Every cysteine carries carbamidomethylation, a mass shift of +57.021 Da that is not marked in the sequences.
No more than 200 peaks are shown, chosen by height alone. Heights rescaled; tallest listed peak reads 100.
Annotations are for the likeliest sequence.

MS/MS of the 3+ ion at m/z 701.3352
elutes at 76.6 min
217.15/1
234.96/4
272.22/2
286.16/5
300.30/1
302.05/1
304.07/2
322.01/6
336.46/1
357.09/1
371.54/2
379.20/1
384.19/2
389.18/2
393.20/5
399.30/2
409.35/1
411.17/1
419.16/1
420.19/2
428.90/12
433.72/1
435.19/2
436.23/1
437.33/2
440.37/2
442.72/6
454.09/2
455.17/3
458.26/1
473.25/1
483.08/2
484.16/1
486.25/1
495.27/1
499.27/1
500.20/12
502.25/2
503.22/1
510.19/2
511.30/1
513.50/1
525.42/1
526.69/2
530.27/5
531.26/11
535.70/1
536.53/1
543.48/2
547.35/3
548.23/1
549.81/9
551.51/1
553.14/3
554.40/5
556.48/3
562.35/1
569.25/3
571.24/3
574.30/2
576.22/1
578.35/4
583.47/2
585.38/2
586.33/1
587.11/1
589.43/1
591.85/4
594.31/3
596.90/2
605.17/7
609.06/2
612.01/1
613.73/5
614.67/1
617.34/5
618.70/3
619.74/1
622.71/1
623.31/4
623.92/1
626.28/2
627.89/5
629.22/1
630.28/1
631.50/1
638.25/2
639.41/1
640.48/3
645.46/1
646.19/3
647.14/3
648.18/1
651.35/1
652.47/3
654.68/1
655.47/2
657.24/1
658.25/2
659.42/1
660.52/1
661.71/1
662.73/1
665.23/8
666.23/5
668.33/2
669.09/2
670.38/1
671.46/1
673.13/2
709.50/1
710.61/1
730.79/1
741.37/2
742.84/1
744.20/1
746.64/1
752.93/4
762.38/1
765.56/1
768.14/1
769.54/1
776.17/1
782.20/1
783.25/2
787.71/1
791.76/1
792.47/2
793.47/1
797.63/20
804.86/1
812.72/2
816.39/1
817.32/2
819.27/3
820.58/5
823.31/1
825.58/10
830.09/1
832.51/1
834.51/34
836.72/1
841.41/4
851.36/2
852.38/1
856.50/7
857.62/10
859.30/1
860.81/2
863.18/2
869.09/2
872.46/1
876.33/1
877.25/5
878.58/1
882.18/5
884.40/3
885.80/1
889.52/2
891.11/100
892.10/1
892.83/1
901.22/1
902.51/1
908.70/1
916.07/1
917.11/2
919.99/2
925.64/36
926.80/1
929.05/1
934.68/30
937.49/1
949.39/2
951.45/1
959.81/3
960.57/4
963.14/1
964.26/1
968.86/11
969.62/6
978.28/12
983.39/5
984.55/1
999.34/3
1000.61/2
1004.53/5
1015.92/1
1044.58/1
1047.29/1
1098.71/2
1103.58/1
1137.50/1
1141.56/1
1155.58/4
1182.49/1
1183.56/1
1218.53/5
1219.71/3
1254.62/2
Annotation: 234.96 y2, 322.01 y3, 435.19 y4, 437.33 b4, 500.20 b9 2+, 549.81 b10 2+, 752.93 b13 2+, 825.58 b14-H2O 2+, 834.51 b14 2+, 841.41 y7, 884.40 b8, 891.11 b15 2+, 925.64 b16-H2O 2+, 934.68 b16 2+, 968.86 b17-H2O 2+, 978.28 b17 2+, 999.34 b9, 1004.53 y8, 1218.53 y10, 1219.71 y10 iso1
Best hit: ADIHHNPVDVYRSYISSE (very strong)
Mods: none | Chemical formula: C92H136N26O31 | Calculated monoisotopic mass: 2100.9865 Da | Share of listed intensity explained: 42% | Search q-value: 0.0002 | From protein: Probable arginine--tRNA ligase, cytoplasmic (mrs1, O74781) | Position in protein: 26-43 | Neutral mass: 2100.984 Da | Order not shown by the fragments: A1-H4, H5-V8, R12-S13

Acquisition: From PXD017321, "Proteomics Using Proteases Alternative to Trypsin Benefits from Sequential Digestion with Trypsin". Material from Schizosaccharomyces pombe OY26 was analysed. Recorded for this sample: strain: oy26; material: whole cell lysate; extract: in-gel digest with GluC. Peptides were generated by digestion with Glu-C. MS instrument: LTQ Orbitrap Elite | fragmentation: CID. The fragment scans are low resolution (about ±0.5 m/z).